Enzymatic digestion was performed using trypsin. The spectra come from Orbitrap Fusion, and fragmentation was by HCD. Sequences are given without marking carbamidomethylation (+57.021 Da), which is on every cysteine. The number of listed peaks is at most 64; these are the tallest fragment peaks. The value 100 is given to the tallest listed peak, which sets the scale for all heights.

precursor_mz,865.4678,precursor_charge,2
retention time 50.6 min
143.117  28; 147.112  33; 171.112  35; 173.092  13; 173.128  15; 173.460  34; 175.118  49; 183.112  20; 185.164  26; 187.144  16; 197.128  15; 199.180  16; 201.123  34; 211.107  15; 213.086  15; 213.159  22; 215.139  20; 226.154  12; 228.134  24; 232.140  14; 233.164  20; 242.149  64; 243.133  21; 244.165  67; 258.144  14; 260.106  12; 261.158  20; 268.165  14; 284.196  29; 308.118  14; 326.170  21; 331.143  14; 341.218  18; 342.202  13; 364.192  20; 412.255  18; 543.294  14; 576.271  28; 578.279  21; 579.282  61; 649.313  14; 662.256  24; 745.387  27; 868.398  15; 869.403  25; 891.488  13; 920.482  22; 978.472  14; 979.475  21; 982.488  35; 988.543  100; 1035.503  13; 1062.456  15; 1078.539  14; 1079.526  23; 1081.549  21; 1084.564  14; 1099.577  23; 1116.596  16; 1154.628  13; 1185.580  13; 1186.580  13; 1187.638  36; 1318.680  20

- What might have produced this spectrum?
  #1 AVIQMAQPGYSVLQPK | 0.99

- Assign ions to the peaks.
  y9 at 988.543; y2 at 244.165; y11 at 1187.638; b2 at 171.112; y1 at 147.112; b3 at 284.196; a2 at 143.117; y10-NH3 at 1099.577; y12 at 1318.680; b4 at 412.255; int(VIQ) at 341.218; y10 at 1116.596; int(QMA) at 331.143; b5 at 543.294; y8 at 891.488; y2-H2O at 226.154

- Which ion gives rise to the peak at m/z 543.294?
  For m/z 543.294, the assignment is b5: the first 5 residues (AVIQM), charge 1+.

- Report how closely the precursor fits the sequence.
  Calculated m/z 865.4689 implies an error of -1.3 ppm.

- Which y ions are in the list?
  y1, y2, y8, y9, y10, y11 and y12.